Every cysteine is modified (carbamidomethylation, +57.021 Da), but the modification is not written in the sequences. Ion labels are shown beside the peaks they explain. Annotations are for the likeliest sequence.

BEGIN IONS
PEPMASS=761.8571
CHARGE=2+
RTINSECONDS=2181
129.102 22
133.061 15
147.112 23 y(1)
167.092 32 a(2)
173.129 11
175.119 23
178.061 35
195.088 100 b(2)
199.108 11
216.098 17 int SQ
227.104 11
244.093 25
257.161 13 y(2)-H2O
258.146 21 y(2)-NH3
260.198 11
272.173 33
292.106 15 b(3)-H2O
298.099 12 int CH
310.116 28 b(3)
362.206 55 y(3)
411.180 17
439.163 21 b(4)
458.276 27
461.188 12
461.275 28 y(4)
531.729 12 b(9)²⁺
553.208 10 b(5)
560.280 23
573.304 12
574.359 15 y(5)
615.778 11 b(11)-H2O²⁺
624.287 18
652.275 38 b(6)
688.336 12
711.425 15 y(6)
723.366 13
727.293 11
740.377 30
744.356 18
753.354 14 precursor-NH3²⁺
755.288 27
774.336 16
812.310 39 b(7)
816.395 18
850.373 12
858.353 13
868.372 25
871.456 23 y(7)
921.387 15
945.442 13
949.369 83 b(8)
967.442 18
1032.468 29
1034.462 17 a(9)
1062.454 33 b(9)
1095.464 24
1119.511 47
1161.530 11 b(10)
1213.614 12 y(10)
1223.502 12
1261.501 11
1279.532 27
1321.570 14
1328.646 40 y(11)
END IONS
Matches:
1. GHDENVCHLVSQK (0.99)
PTMs: only the fixed ones
Chemical formula: C62H99N21O22S
Monoisotopic mass: 1521.6994 Da
Precursor mass error: +0.1 ppm
Matched intensity: 51%
Cleavages seen: 10 of 12
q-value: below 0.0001
From protein: Uncharacterized protein (g.17744, A0A1B6F1K6)
Precursor neutral mass: 1521.700 Da
Probably mixed in: DQCSSEQDDSVPR (2+), giving b(2) at 244.093, y(2) at 272.173, y(4) at 458.276, y(5) at 573.304, y(6) at 688.336, y(7) at 816.395, y(8) at 945.442, y(9) at 1032.468, y(10) at 1119.511, y(11) at 1279.532

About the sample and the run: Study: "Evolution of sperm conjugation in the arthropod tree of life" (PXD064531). Digestion of the proteins employed trypsin. MS/MS acquired on Orbitrap Fusion Lumos.